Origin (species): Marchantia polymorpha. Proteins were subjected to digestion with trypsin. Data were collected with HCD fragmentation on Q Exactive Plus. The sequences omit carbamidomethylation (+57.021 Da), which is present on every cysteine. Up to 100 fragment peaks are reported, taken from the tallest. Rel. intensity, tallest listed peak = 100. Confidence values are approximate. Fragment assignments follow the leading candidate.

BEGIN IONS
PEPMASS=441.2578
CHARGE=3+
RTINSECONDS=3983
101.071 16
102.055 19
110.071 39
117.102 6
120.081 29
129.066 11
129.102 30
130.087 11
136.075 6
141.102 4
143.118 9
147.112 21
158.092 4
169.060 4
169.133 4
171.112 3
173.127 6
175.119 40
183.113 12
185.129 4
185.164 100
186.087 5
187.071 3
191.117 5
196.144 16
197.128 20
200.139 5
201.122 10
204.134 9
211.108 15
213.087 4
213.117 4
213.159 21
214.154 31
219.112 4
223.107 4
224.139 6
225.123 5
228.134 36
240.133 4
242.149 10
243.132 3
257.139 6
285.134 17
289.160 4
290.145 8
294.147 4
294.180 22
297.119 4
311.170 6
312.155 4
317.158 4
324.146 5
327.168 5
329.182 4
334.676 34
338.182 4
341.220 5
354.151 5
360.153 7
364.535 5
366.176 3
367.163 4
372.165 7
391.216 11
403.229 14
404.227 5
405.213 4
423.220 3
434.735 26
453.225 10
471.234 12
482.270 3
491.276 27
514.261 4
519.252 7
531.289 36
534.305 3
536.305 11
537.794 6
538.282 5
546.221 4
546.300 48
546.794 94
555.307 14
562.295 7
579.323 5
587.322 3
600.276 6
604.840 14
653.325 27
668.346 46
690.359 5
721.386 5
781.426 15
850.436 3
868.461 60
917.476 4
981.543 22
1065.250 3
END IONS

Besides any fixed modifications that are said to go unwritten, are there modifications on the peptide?
No.

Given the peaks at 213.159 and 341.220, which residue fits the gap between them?
Delta = 128.061; match: glutamine (Q) (residue mass 128.059).

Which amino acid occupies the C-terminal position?
The residue is arginine (R).

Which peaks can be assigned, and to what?
| m/z | ion |
|---|---|
| 185.164 | a2 |
| 546.794 | y9-NH3++ |
| 868.461 | y7 |
| 546.300 | y9-H2O++ |
| 668.346 | y5 |
| 175.119 | y1 |
| 110.071 | H immonium |
| 531.289 | y4 |
| 228.134 | int(VQ) |
| 334.676 | y5++ |
| 214.154 | int(QI-CO) |
| 491.276 | y8++ |
| 434.735 | y7++ |
| 981.543 | y8 |
| 213.159 | b2 |
| 101.071 | Q immonium |
| 781.426 | y6 |
| 555.307 | y9++ |
| 403.229 | y3 |
| 604.840 | y10++ |
| 183.113 | int(IS-H2O) |
| 391.216 | y6++ |
| 201.122 | int(IS) |
| 242.149 | int(QI) |
| 290.145 | y2 |
| 257.139 | y4-H2O++ |
| 311.170 | int(QIS-H2O) |
| 173.127 | int(IS-CO) |
| 200.139 | int(VQ-CO) |
| 341.220 | b3 |
| 158.092 | y1-NH3 |
| 338.182 | int(SLH) |
| 329.182 | int(QIS) |
| 514.261 | y4-NH3 |
| 482.270 | y8-H2O++ |

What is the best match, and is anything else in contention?
IVQISLHQLDR
Certainty: confident, 99%
Other possibilities: none

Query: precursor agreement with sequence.
The theoretical value, m/z 441.2577, yields a relative error of +0.1 ppm.

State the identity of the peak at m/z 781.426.
It is y6 at m/z 781.426: the last 6 residues (LHQLDR), charge 1+.